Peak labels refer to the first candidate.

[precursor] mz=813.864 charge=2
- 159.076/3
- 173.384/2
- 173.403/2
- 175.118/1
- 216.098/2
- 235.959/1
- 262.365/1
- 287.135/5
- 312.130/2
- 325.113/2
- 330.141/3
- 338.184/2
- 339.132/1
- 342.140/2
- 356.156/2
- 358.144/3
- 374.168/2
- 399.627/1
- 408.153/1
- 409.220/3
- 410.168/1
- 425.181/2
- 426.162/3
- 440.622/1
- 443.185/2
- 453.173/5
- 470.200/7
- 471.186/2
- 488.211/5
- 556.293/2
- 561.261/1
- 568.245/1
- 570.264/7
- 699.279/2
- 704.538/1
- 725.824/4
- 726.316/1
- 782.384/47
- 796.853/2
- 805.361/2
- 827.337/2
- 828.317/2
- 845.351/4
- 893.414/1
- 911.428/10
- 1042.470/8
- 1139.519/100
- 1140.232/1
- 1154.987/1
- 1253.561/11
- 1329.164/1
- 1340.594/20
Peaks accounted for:
b2	159.076
y1	175.118
QS internal	216.098
b3	287.135
QSN-H2O internal	312.130
QSN internal	330.141
y2	338.184
b4-H2O	356.156
PME internal	358.144
b4	374.168
y3	409.220
b5-H2O	470.200
b5-NH3	471.186
b5	488.211
y4	556.293
y9-H2O++	561.261
y9++	570.264
b7-NH3	699.279
y12-H2O++	725.824
y12-NH3++	726.316
y6	782.384
b8-H2O	827.337
b8-NH3	828.317
b8	845.351
y7-H2O	893.414
y7	911.428
y8	1042.470
y9	1139.519
y10	1253.561
y11	1340.594
First choice: SAQSNPMEPEFAYR [99%]
Modifications: none | Calculated monoisotopic mass: 1625.7144 Da | Share of listed intensity explained: 87% | Precursor neutral mass: 1625.713 Da | Specificity: one end was not made by the enzyme | Stretches of unproven order: S1-A2, P9-E10

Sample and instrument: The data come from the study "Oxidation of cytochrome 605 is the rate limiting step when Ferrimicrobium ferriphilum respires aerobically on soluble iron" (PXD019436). Taxon: Ferrimicrobium acidiphilum DSM 19497. Conditions of this sample: run type: fraction series; strain: DSM 19497; material: cells; fraction: basic reverse phase fraction 06. Proteins were subjected to digestion with trypsin. Which instrument and fragmentation? Orbitrap Fusion and HCD.